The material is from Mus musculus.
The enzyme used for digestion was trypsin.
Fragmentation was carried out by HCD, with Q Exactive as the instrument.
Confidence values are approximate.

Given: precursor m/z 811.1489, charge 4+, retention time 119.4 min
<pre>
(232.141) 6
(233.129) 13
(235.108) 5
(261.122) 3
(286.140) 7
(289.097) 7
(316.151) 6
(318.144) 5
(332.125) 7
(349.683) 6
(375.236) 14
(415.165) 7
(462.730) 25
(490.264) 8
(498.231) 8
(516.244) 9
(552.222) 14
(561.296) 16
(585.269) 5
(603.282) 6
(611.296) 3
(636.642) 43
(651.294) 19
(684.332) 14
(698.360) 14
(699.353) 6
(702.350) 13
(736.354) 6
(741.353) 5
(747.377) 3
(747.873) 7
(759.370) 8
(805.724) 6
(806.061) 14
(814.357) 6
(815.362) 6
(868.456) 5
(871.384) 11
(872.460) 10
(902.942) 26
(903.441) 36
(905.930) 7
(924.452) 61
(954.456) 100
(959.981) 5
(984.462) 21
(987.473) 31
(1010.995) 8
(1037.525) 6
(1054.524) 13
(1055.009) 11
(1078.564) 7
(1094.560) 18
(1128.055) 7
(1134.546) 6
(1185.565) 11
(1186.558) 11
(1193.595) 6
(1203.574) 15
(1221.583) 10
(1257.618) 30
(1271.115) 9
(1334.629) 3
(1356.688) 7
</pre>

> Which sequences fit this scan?
PYGPTSVGLDFSLPGMEHVYGIPEHADSLR (99%)

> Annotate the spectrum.
- a2, 233.129
- internal-FS, 235.108
- b2, 261.122
- internal-PTS, 286.140
- internal-DSL, 316.151
- b3, 318.144
- y6 2+, 349.683
- y3, 375.236
- internal-PGME, 415.165
- y8 2+, 462.730
- y4, 490.264
- b5-H2O, 498.231
- b5, 516.244
- internal-PGMEH, 552.222
- y5, 561.296
- b6-H2O, 585.269
- b6, 603.282
- y17 3+, 636.642
- internal-PGMEHV, 651.294
- b7-H2O, 684.332
- y6, 698.360
- b7, 702.350
- b8-H2O, 741.353
- y13 2+, 747.377
- b8, 759.370
- b9, 872.460
- y16 2+, 905.930
- y8, 924.452
- y17 2+, 954.456
- b10, 987.473
- y18 2+, 1010.995
- y9, 1037.525
- y19 2+, 1054.524
- y10, 1094.560
- y20 2+, 1128.055
- b11, 1134.546
- y21 2+, 1185.565
- b12-H2O, 1203.574
- b12, 1221.583
- y11, 1257.618
- y12, 1356.688

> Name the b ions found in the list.
b2, b3, b5, b6, b7, b8, b9, b10, b11 and b12.